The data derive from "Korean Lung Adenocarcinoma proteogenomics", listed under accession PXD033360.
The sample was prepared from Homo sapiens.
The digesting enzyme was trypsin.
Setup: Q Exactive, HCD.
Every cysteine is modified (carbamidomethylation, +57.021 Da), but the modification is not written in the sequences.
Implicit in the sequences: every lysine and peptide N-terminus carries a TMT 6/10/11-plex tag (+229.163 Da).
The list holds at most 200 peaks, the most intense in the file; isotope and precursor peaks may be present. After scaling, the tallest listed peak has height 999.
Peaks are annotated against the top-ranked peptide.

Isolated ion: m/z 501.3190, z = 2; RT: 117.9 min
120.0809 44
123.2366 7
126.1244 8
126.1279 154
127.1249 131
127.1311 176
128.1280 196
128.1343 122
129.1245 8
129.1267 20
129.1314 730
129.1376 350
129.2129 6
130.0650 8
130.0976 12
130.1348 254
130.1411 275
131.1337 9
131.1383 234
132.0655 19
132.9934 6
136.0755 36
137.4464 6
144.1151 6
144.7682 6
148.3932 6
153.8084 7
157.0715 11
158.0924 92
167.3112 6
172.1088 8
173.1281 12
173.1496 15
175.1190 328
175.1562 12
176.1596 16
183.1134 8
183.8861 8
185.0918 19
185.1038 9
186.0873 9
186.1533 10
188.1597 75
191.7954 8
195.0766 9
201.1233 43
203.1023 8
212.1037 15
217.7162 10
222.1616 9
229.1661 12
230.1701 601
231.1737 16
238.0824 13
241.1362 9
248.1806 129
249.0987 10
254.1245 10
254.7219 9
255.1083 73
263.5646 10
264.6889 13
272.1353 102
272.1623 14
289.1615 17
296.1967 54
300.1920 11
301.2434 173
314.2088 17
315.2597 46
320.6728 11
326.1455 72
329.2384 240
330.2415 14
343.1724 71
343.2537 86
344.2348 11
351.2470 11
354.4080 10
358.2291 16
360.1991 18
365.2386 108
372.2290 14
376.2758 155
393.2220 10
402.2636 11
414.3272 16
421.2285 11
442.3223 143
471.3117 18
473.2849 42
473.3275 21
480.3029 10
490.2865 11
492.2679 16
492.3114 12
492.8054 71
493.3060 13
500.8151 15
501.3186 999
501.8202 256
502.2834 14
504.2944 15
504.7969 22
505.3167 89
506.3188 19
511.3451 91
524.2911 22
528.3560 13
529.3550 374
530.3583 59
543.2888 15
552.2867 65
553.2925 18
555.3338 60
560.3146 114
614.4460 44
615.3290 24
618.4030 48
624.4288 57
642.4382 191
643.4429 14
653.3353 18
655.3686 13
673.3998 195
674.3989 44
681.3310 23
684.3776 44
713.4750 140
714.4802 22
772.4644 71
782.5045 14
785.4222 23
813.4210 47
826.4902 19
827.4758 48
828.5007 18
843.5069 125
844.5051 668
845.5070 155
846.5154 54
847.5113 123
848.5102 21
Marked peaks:
- 175.1190: y1 +R
- 289.1615: y2 +N
- 360.1991: y3 +A
- 473.2849: y4 +I
- 560.3146: y5 +S
- 673.3998: y6 +I
- 329.2384: b1 +V
- 442.3223: b2 +I
- 529.3550: b3 +S
- 642.4382: b4 +I
- 713.4750: b5 +A
- 158.0924: y1-NH3
- 272.1353: y2-NH3
- 343.1724: y3-NH3
- 543.2888: y5-NH3
- 511.3451: b3-H2O
- 624.4288: b4-H2O
- 301.2434: a1
- 414.3272: a2
- 614.4460: a4
- 492.3114: p-H2O++
- 492.8054: p-NH3++
- 501.3186: p++
- 173.1281: int(IS-CO)
- 183.1134: int(IS-H2O)
- 186.0873: int(AN)
- 201.1233: int(IS)
- 272.1623: int(SIA)
- 296.1967: int(ISI-H2O)
- 314.2088: int(ISI)
- 230.1701: whole tag
- 126.1244: reporter
- 126.1279: reporter
- 127.1249: reporter
- 127.1311: reporter
- 128.1280: reporter
- 128.1343: reporter
- 129.1245: reporter
- 129.1267: reporter
- 129.1314: reporter
- 129.1376: reporter
- 130.1348: reporter
- 130.1411: reporter
- 131.1337: reporter
- 131.1383: reporter
- 231.1737: whole tag 13C
- 330.2415: b1 13C
- 493.3060: p-NH3++ 13C
- 501.8202: p++ 13C
- 530.3583: b3 13C
- 643.4429: b4 13C
- 674.3989: y6 13C
- 714.4802: b5 13C
Top candidate: VISIANR (99%)
PTMs: only the fixed ones
Explained intensity: 69%
Cleavages seen: 6 of 6
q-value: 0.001
Protein's organism: Homo sapiens